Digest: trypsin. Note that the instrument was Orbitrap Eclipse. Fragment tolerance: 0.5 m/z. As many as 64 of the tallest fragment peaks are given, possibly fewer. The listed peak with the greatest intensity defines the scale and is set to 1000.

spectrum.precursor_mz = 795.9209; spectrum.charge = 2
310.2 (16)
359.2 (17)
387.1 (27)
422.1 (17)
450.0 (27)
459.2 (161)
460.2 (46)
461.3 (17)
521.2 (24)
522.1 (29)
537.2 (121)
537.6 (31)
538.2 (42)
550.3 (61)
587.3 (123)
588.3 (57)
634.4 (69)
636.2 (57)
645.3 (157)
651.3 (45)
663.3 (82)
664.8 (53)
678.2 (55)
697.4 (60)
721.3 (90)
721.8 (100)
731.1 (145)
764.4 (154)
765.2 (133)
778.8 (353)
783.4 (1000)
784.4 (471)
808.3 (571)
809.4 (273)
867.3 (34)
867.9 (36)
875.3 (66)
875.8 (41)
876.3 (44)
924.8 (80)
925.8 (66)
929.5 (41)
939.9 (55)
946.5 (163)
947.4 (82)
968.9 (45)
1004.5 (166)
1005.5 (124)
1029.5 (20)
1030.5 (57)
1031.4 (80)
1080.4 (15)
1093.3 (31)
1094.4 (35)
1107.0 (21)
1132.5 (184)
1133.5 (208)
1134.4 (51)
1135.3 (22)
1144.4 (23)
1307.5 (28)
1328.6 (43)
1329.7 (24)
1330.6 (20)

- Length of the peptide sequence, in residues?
  13 amino acid residues.

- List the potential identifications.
    LQQQFYPVQPVLM, confident, 99%

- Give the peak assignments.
  783.4: y7; 808.3: b6; 784.4: y7 13C; 809.4: b6 13C; 1132.5: b9; 1004.5: b8; 946.5: y8; 459.2: y4; 645.3: b5; 1005.5: b8 13C; 587.3: y5; 947.4: y8 13C; 588.3: y5 13C; 460.2: y4 13C; 1328.6: b11; 929.5: y8-NH3; 1329.7: b11 13C

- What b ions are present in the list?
  b5, b6, b8, b9 and b11.

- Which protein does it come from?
  RNA-binding protein SRO9 (SRO9, P25567), residues 248 to 260.